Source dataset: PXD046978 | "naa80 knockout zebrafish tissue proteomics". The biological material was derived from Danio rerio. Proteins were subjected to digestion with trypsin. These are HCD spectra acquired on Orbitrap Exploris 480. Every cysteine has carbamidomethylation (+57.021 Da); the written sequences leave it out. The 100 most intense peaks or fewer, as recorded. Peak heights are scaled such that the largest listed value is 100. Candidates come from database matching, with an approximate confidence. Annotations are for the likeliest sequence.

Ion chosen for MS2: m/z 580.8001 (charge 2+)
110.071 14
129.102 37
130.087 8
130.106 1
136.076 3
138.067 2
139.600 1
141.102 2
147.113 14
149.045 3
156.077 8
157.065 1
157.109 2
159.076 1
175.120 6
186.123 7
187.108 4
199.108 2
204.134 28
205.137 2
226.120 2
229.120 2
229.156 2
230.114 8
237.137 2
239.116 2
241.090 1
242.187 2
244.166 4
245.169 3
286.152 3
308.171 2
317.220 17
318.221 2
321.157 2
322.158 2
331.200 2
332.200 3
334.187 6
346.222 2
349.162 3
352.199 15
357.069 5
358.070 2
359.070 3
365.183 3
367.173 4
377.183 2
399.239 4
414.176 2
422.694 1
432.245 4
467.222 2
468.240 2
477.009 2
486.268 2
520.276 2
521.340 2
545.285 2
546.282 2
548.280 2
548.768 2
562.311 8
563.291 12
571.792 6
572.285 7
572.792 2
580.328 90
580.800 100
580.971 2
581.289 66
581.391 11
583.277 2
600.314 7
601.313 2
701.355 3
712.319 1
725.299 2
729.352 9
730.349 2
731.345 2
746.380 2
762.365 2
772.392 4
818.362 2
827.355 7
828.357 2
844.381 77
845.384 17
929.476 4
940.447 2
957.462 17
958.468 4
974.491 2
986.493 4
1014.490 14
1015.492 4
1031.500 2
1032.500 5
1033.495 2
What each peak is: prec 2+ (580.80); b7 (844.38); y1-H2O (129.10); y2 (204.13); b8 (957.46); b7 iso1 (845.38); y3 (317.22); y1 (147.11); b9 (1014.49); b6 (729.35); y1-NH3 (130.09); y2-H2O (186.12); b5 (600.31); prec-NH3 2+ (572.29); b7-NH3 (827.36); prec-H2O 2+ (571.79); b8 iso1 (958.47); b9 iso1 (1015.49); y4 (432.25); y9-H2O (986.49); a8 (929.48); b3 (399.24); y2-NH3 (187.11); b6 2+ (365.18); b2 (286.15); a6 (701.36); b5-NH3 (583.28); b7-NH3 iso1 (828.36); b5 iso1 (601.31); y3 iso1 (318.22); b4 (486.27); int DL (229.12); b6 iso1 (730.35); prec-NH3 2+ iso1 (572.79); y7 (762.37); b8-NH3 (940.45); y2 iso1 (205.14); b7-NH3 2+ (414.18); b6-NH3 (712.32); b7 2+ (422.69); y1-H2O iso1 (130.11)
Putative peptide: REISNEDLGK - almost certain, 99%
Molecular formula: C47H81N15O19; Error: +2.0 ppm; Cleavages seen: 8 of 9; Precursor neutral mass: 1159.586 Da